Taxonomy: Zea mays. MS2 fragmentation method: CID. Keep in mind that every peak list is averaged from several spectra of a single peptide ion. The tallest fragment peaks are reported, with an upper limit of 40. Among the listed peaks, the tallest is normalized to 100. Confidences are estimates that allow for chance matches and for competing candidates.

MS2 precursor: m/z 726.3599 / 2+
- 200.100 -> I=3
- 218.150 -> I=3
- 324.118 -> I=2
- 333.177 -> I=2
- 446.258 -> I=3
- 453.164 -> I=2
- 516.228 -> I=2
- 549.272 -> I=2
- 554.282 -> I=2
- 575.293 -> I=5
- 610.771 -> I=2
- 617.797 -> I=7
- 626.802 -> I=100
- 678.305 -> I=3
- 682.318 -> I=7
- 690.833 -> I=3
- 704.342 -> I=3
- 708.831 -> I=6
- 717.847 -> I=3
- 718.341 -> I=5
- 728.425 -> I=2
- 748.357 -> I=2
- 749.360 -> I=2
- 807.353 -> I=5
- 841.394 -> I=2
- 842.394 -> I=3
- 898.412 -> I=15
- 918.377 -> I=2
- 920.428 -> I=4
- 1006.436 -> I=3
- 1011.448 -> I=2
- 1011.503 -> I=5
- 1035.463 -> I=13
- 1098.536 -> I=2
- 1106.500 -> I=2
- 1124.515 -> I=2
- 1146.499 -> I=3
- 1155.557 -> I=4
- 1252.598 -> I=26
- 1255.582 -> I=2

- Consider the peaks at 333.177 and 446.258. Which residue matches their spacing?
  It works out to 113.081, which fits leucine or isoleucine (L/I) (residue mass 113.084).

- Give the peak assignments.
  * 200.100 = b2
* 218.150 = y2
* 333.177 = y3
* 446.258 = y4
* 453.164 = internal GHEE
* 549.272 = internal PGSLGH
* 554.282 = b6
* 575.293 = y5
* 617.797 = b12^2
* 626.802 = y12^2
* 682.318 = y13-NH3^2
* 690.833 = y13^2
* 704.342 = y6
* 717.847 = prec-NH3^2
* 718.341 = prec-NH3^2 13C
* 748.357 = b8
* 841.394 = y7
* 898.412 = y8
* 1006.436 = b10
* 1011.503 = y9
* 1098.536 = y10
* 1155.557 = y11
* 1252.598 = y12

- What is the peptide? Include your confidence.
  AQPGSLGHEELDAK (very strong, 99%)

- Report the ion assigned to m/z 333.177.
  m/z 333.177, ion y3, the last 3 residues (DAK), charge 1+.

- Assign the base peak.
  It is y12^2 at m/z 626.802: the last 12 residues (PGSLGHEELDAK), charge 2+.